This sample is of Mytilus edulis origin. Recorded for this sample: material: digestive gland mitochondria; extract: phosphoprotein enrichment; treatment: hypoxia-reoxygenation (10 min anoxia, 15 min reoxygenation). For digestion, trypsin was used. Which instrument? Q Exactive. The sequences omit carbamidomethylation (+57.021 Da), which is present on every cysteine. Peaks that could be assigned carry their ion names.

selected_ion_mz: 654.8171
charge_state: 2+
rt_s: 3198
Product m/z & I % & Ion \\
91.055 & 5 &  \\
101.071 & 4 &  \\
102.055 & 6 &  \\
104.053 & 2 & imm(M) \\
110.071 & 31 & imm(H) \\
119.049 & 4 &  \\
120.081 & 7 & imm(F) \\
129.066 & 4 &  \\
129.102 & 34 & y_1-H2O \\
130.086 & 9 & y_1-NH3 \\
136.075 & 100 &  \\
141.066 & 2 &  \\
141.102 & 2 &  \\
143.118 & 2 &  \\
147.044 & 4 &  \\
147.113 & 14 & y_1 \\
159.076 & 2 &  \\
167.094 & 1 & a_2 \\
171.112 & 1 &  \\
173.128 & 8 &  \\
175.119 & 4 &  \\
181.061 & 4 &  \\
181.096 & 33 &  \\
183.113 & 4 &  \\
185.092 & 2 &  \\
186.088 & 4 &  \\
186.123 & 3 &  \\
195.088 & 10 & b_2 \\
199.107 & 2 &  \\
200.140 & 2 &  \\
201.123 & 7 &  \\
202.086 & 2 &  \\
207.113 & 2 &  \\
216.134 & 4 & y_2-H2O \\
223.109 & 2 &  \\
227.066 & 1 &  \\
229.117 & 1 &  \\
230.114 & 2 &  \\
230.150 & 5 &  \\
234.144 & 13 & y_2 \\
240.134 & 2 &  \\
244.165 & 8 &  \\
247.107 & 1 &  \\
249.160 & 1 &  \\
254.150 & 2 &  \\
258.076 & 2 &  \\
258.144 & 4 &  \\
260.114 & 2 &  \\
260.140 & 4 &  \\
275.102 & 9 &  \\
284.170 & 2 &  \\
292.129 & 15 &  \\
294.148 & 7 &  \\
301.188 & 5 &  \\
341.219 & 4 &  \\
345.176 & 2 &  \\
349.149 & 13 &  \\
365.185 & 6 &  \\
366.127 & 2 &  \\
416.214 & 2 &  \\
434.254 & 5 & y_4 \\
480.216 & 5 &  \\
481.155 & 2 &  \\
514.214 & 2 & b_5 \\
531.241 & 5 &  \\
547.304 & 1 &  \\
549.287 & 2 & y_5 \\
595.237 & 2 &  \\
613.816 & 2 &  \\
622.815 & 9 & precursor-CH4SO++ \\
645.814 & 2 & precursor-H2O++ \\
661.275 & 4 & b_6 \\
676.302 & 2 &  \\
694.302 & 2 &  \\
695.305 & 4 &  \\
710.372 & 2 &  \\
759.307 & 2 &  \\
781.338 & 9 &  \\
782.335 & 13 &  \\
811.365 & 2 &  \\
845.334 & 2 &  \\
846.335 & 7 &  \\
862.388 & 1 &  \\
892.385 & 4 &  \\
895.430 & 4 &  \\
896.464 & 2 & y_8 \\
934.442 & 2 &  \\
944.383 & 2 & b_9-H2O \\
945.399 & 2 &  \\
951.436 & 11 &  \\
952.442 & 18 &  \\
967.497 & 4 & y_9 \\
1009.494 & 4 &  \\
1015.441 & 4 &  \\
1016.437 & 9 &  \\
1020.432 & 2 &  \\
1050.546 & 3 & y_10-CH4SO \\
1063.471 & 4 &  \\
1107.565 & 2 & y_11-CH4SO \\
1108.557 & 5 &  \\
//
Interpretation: HGM(+15.99)ATFVDSLSK
Confidence in the match: 99%
Mods: oxidation on M3; Elemental formula: C56H89N15O19S; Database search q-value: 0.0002; Protein: prostaglandin-endoperoxide synthase (MEDL_6265, A0A8S3Q8R8); Protein positions: 403-414; Organism: Mytilus edulis; Measured neutral mass: 1307.620 Da; Residues whose order the peaks leave open: H1-G2, S9-L10
Likely also present: YQGISYDDAM(+15.99)K (2+), giving b_2 292.13, y_2 294.15, b_3 349.15, y_3 365.19, y_5 595.24, y_7 845.33, y_9 1015.44